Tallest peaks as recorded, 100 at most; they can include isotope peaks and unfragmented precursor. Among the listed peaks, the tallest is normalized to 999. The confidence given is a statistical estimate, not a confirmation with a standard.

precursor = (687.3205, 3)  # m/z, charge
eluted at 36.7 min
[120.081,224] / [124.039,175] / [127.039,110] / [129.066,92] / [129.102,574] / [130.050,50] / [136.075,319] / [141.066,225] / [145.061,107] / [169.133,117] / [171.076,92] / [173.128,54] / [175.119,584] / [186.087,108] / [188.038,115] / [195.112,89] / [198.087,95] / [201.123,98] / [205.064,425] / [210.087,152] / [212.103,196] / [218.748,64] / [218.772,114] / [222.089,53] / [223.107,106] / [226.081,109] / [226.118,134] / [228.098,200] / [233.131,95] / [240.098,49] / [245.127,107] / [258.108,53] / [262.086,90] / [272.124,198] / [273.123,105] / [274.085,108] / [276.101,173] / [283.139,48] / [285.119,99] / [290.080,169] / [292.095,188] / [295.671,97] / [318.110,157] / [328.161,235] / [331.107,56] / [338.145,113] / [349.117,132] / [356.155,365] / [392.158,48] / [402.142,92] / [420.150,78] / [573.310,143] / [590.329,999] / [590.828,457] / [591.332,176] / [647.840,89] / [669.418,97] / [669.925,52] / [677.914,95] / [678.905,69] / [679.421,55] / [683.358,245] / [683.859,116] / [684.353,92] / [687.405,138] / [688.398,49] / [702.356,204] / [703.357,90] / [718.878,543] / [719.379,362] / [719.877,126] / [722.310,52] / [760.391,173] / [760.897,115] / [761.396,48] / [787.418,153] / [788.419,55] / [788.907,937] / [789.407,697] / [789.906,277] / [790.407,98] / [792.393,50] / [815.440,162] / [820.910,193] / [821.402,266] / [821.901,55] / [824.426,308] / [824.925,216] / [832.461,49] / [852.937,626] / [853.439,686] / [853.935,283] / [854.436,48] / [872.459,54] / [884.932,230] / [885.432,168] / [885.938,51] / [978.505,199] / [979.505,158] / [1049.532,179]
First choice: SGM(+15.99)GAGM(+15.99)AADLAYIESATRR (prob. 99%)
Modified residues: oxidation on M3 and oxidation on M7
Error: -3.2 ppm
Bonds covered: 11 of 19
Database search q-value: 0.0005
Residues the ladder does not order: S1-G2, D10-Y13, I14-E15, S16-R19
Fragment matches: y1 at 175.12, y5 at 590.33, y5++ at 295.67, y7 at 832.46, y11++ at 647.84, y12++ at 683.36, y13++ at 718.88, y14++ at 792.39, y15++ at 820.91, y17++ at 884.93, b2 at 145.06, b3 at 292.10, b4 at 349.12, b5 at 420.15, y5-NH3 at 573.31, y6-NH3 at 702.36, y7-NH3 at 815.44, y8-NH3 at 978.51, y9-NH3 at 1049.53, y14-CH4SO++ at 760.39, y15-CH4SO++ at 788.91, y17-CH4SO++ at 852.94, b3-CH4SO at 228.10, b3-H2O at 274.09, b4-CH4SO at 285.12, b4-H2O at 331.11, b5-CH4SO at 356.16, b5-H2O at 402.14, a5 at 392.16, internal GAG at 186.09, internal AAD at 258.11, internal GM(+15.99)G at 262.09, internal M(+15.99)GA at 276.10, immonium Y at 136.08, y5 13C at 591.33, y12++ 13C at 683.86, y6-NH3 13C at 703.36, y13++ 13C at 719.38, y13++ 13C2 at 719.88, y14-CH4SO++ 13C at 760.90, y14-CH4SO++ 13C2 at 761.40, y15-CH4SO++ 13C at 789.41, y15-CH4SO++ 13C2 at 789.91, y15-CH4SO++ 13C3 at 790.41, y17-CH4SO++ 13C at 853.44, y17-CH4SO++ 13C2 at 853.94, y17-CH4SO++ 13C3 at 854.44, y17++ 13C at 885.43, y17++ 13C2 at 885.94, y8-NH3 13C at 979.51

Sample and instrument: Proteins were cut into peptides with trypsin. Acquired on Q Exactive with HCD.